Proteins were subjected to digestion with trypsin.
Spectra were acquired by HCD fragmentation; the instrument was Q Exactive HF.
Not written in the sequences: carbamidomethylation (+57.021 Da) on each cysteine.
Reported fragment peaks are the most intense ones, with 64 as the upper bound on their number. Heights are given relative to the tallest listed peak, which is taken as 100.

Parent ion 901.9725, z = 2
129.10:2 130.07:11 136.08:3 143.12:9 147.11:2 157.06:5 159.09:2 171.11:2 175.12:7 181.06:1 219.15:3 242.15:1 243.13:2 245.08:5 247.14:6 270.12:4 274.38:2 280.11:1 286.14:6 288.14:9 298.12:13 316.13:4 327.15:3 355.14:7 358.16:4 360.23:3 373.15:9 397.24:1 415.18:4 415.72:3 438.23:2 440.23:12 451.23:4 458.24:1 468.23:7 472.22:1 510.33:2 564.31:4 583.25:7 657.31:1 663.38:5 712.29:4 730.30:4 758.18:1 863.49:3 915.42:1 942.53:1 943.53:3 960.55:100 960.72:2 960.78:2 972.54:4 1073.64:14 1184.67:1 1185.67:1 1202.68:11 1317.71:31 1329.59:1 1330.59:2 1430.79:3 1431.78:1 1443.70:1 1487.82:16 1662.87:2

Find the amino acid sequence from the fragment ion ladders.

The precursor at m/z 901.9725 with charge 2+ has a neutral mass of 1801.930 Da.

The y-ion series, read from the C-terminus, with a start of 19.018 (water plus a proton):
y1 175.12: +156.10 = R
y3 451.23: +276.11 = a gap that fits E + F (order open)
y4 564.31: +113.08 = L/I
y5 663.38: +99.07 = V
y7 863.49: +200.11 = a gap that fits L/I + S, or T + V (order open)
y8 960.55: +97.06 = P
y9 1073.64: +113.09 = L/I
y10 1202.68: +129.04 = E
y11 1317.71: +115.03 = D
y12 1430.79: +113.08 = L/I
y13 1487.82: +57.03 = G
Subtract the last y ion from the whole peptide (MH+): 315.12 = a gap that fits E + W (order open)

b series | from N-terminus | start H+ (1.007):
b2 316.13: +315.12 = a gap that fits E + W (order open)
b3 373.15: +57.02 = G
b ion 730.30: +357.15 = a gap, not read here

Sequence with mass gaps: <gap 315.12>GLDELP<gap 200.11>VL<gap 276.11>R. L is written for L/I.

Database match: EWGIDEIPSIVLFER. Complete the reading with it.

EW accounts for the 315.12 gap (calc. 315.122).
SI accounts for the 200.11 gap (calc. 200.116).
FE accounts for the 276.11 gap (calc. 276.111).
Its calculated mass is 1801.925 Da, and the precursor gives 1801.930.

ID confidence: secure, 99%
Fragment annotation:
- 143.12: int(GI-CO)
- 159.09: imm W
- 171.11: int(GI)
- 175.12: y1
- 243.13: int(EI)
- 245.08: int(DE)
- 286.14: int(GID)
- 288.14: a2
- 298.12: b2-H2O
- 316.13: b2
- 355.14: b3-H2O
- 358.16: int(IDE)
- 360.23: int(VLF)
- 373.15: b3
- 397.24: int(PSIV)
- 415.18: int(GIDE)
- 451.23: y3
- 468.23: b4-H2O
- 472.22: int(WGID)
- 510.33: int(PSIVL)
- 564.31: y4
- 583.25: b5-H2O
- 663.38: y5
- 712.29: b6-H2O
- 730.30: b6
- 863.49: y7
- 942.53: y8-H2O
- 943.53: y8-NH3
- 960.55: y8
- 1073.64: y9
- 1184.67: y10-H2O
- 1185.67: y10-H2O isotope
- 1202.68: y10
- 1317.71: y11
- 1430.79: y12
- 1487.82: y13